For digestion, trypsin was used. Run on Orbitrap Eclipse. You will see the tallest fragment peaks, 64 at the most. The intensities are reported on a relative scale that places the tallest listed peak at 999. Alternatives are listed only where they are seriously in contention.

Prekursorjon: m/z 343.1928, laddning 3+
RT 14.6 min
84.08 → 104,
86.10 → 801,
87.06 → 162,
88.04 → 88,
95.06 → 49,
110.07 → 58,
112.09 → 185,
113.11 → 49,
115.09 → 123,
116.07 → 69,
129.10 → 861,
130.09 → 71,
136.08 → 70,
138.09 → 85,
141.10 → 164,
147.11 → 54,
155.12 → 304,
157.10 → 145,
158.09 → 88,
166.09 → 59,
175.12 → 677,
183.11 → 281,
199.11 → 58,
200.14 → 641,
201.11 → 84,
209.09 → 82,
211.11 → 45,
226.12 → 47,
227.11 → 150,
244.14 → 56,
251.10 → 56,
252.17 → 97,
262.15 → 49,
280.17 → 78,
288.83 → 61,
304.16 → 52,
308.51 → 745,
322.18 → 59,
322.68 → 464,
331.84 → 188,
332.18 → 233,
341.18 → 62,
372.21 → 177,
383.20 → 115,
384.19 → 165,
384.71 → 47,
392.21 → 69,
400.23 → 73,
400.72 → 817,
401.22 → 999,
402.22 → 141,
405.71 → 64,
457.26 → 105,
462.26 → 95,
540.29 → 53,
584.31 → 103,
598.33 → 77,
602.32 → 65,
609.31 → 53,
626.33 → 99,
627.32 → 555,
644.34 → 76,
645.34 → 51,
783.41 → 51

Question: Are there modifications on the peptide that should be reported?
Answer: No modification to report.

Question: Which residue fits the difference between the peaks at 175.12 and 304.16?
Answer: The residue matching the gap of 129.04 is glutamate (E), residue mass 129.04.

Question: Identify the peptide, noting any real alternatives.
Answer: NLGVSRPER
Chance of being right: 0.99

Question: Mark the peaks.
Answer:
401.22	y3
129.10	int GV-CO
400.72	y7²⁺
86.10	imm(L/I)
175.12	y1
200.14	a2
627.32	y5-NH3
322.68	y5²⁺
112.09	imm(R-NH3)
372.21	y6²⁺
87.06	a1
157.10	int GV
383.20	y3-H2O
457.26	y8²⁺
158.09	y1-NH3
201.11	y3²⁺
400.23	int GVSR
392.21	y7-NH3²⁺
540.29	y4-NH3
304.16	y2
783.41	y7-NH3
211.11	b2-NH3

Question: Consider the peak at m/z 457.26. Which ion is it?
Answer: Peak m/z 457.26 -> y8²⁺: the last 8 residues (LGVSRPER), charge 2+.

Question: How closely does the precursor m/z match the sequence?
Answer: That is an error of -0.5 ppm, since the calculated m/z is 343.1930.